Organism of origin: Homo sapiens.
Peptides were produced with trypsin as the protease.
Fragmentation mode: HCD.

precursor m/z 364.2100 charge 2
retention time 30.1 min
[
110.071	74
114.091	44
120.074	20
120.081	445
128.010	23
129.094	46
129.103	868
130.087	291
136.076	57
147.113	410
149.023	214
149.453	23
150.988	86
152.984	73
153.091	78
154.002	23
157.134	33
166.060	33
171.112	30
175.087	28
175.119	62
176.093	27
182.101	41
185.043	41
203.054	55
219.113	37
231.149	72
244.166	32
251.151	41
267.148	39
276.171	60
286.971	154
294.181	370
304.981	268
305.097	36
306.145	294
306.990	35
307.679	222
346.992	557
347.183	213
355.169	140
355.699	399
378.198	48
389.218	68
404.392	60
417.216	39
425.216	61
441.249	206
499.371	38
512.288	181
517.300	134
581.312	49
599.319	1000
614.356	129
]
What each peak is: {"y1": 147.113, "y2": 294.181, "y3": 441.249, "y4": 512.288, "y5": 599.319, "b5": 581.312, "y1-H2O": 129.103, "y1-NH3": 130.087, "y2-H2O": 276.171, "b4-NH3": 417.216, "parent-NH3++": 355.699, "int. AF": 219.113, "int. SAF": 306.145, "imm. F": 120.081}
Suggested sequence: KSAFFK, 99%
PTMs: none
Formula: C36H54N8O8
Monoisotopic mass: 726.4065 Da
Explained intensity: 57%
Bond coverage: 5 of 5
Protein: Trafficking protein particle complex subunit 9 (TRAPPC9, Q96Q05)
Location: 403-408
Protein's organism: Homo sapiens